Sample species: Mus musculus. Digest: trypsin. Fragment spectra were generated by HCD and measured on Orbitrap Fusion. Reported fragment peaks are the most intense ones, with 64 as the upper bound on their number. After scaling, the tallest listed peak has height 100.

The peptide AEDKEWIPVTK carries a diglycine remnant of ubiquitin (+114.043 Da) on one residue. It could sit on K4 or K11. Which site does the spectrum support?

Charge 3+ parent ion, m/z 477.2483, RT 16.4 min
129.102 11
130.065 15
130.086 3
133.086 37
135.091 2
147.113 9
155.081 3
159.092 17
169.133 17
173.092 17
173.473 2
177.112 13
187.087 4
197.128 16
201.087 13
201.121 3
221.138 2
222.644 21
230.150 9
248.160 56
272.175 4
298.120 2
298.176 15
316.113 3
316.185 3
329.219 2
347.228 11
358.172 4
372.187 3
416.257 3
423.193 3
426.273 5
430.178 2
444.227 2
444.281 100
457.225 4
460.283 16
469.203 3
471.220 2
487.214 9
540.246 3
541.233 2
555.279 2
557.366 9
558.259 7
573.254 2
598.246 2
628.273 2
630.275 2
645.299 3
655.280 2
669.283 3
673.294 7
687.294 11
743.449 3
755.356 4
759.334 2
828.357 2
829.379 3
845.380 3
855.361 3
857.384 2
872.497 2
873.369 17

The modification sits at K4, so the peptide is AEDK[GG]EWIPVTK. The fragment evidence, y4(2+) at 222.644, y2 at 248.160 and y4 at 444.281, agrees with K4 but not with K11.

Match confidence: 99%
Fragment ions: [(129.102, "y1-H2O"), (130.086, "y1-NH3"), (147.113, "y1"), (159.092, "imm W"), (169.133, "internal-PV-CO"), (173.092, "a2"), (197.128, "internal-PV"), (201.087, "b2"), (222.644, "y4(2+)"), (230.150, "y2-H2O"), (248.160, "y2"), (298.176, "internal-PVT"), (316.113, "b3"), (329.219, "y3-H2O"), (347.228, "y3"), (358.172, "internal-DK[GG]"), (372.187, "internal-K[GG]E"), (426.273, "y4-H2O"), (444.281, "y4"), (469.203, "internal-EDK[GG]-H2O"), (487.214, "internal-EDK[GG]"), (540.246, "b4-H2O"), (557.366, "y5"), (669.283, "b5-H2O"), (673.294, "internal-DK[GG]EW"), (687.294, "b5"), (743.449, "y6"), (845.380, "a6"), (855.361, "b6-H2O"), (873.369, "b6")]